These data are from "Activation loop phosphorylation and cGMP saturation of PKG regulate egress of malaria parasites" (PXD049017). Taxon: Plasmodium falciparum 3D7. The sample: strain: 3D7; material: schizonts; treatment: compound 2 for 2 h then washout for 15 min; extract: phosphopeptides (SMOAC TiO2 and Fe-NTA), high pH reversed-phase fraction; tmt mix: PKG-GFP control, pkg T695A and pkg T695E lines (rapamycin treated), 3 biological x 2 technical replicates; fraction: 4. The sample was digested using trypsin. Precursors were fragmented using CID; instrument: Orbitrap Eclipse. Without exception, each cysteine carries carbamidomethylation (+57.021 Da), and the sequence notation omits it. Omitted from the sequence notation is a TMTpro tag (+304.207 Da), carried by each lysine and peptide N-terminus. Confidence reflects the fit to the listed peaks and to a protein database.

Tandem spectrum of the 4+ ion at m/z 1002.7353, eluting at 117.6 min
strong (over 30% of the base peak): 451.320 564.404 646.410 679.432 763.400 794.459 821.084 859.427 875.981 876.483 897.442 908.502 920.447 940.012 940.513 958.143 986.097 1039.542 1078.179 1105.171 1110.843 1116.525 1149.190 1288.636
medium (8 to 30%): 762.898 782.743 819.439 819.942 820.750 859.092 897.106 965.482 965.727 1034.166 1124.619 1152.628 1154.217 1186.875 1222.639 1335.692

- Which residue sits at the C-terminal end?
  Lysine, symbol K.

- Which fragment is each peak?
  451.320 is y1; 564.404 is y2; 679.432 is y3; 794.459 is y4; 908.502 is y5; 1039.542 is y6; 1152.628 is y7; 646.410 is b3; 1124.619 is b7; 762.898 is b10(2+); 819.439 is b11(2+); 875.981 is b12(2+); 940.012 is b13(2+); 820.750 is b18(3+); 859.092 is b19(3+); 897.106 is b20(3+); 1335.692 is y9-H3PO4; 763.400 is b10(2+) M+1; 819.942 is b11(2+) M+1; 859.427 is b19(3+) M+1; 876.483 is b12(2+) M+1; 897.442 is b20(3+) M+1; 940.513 is b13(2+) M+1

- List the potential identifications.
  {"LIDSVYEERDIIQHNTNDDNS(ph)LMNDDIK": "good", "LIDSVYEERDIIQHNT(ph)NDDNSLMNDDIK": "speculative"}
These differ only in where the modification sits.

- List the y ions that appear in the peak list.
  y1, y2, y3, y4, y5, y6 and y7.

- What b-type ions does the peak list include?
  b3, b7, b10, b11, b12, b13, b18, b19 and b20.

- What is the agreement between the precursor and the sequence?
  That is an error of +0.1 ppm, since the calculated m/z is 1002.7352.